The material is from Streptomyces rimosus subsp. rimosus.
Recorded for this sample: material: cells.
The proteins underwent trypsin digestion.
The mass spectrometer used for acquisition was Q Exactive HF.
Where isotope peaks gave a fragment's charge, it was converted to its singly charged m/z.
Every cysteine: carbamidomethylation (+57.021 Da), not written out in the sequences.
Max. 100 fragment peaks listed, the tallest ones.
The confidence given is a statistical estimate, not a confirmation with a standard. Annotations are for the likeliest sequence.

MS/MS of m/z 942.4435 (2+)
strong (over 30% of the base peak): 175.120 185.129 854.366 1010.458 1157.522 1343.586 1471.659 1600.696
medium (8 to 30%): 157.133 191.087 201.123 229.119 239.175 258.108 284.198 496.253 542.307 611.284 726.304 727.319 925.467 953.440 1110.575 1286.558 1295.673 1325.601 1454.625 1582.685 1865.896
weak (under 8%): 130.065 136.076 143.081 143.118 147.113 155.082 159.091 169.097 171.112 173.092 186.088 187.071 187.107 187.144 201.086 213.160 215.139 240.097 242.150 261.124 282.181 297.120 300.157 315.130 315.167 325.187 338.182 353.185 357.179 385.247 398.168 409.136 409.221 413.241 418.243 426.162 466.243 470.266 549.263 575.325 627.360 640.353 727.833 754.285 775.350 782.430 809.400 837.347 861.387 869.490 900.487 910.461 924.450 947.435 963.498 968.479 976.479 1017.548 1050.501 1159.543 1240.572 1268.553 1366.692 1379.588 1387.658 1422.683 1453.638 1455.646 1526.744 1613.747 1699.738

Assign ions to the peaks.
175.120 [y1 +R]; 338.182 [y2 +Y]; 409.221 [y3 +A]; 496.253 [y4 +S]; 611.284 [y5 +D]; 726.304 [y6 +D]; 854.366 [y7 +Q]; 953.440 [y8 +V]; 1010.458 [y9 +G]; 1157.522 [y10 +F]; 1286.558 [y11 +E]; 1343.586 [y12 +G]; 1471.659 [y13 +Q]; 1600.696 [y14 +E]; 1699.738 [y15 +V]; 185.129 [b2 +LA]; 284.198 [b3 +V]; 413.241 [b4 +E]; 837.347 [y7-NH3]; 1268.553 [y11-H2O]; 1325.601 [y12-H2O]; 1453.638 [y13-H2O]; 1454.625 [y13-NH3]; 727.319 [y13-H2O++]; 1582.685 [y14-H2O]; 157.133 [a2]; 385.247 [a4]; 143.118 [int AV-CO]; 171.112 [int AV]; 186.088 [int QG]; 187.071 [int GE]; 201.123 [int VE-CO]; 229.119 [int VE]; 240.097 [int EQ-H2O]; 258.108 [int EQ]; 297.120 [int EQG-H2O]; 300.157 [int AVE]; 315.130 [int EQG]; 357.179 [int VEQ]; 136.076 [imm(Y)]

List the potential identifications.
- LAVEQGEFGVQDDSAYR [99%]

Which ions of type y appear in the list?
y1, y2, y3, y4, y5, y6, y7, y8, y9, y10, y11, y12, y13, y14 and y15.

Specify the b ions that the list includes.
b2, b3 and b4.